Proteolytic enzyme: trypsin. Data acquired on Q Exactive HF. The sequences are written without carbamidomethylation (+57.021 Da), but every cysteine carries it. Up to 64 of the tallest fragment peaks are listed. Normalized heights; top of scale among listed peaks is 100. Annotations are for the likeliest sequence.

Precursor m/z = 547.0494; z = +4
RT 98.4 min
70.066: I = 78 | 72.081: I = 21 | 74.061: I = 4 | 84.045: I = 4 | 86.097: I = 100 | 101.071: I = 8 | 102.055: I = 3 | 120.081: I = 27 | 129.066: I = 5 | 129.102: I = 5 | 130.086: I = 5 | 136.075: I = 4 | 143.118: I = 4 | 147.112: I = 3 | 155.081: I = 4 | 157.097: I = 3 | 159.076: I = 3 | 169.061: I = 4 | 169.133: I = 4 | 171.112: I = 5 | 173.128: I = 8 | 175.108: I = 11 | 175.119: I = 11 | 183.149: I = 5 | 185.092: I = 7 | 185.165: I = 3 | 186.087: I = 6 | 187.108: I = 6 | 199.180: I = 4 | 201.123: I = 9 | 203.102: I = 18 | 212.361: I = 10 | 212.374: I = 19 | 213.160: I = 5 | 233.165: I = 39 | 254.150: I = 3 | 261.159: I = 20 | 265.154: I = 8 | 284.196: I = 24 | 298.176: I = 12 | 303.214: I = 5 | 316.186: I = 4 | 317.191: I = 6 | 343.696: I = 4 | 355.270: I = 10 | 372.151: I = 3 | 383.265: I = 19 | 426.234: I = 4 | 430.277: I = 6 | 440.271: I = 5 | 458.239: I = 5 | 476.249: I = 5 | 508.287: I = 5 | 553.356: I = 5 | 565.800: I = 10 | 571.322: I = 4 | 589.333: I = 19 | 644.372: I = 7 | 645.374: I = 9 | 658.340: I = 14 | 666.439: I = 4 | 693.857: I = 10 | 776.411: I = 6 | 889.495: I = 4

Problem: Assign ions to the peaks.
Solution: y1 = 175.119, y2 = 303.214, y3 = 440.271, y4 = 553.356, y5 = 666.439, y8²⁺ = 508.287, y9²⁺ = 565.800, y11²⁺ = 658.340, y12²⁺ = 693.857, b2 = 261.159, b6 = 589.333, b6-H2O = 571.322, a2 = 233.165, AG internal = 129.066, GP internal = 155.081, SA internal = 159.076, IS-CO internal = 173.128, GQ internal = 186.087, IS internal = 201.123, AGQD internal = 372.151, imm P = 70.066, imm Q-NH3 = 84.045, imm L/I = 86.097, imm Q = 101.071, imm F = 120.081, imm Y = 136.075

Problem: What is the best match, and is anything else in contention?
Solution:
1. FIISAGPLAGQDYADILHKR (99%)
Likely interfering peptide: TTLMDVLAAR, 2+, precursor 545.80. Ions: b2 = 203.102, b3 = 316.186, y3 = 317.191, y4 = 430.277, y6 = 644.372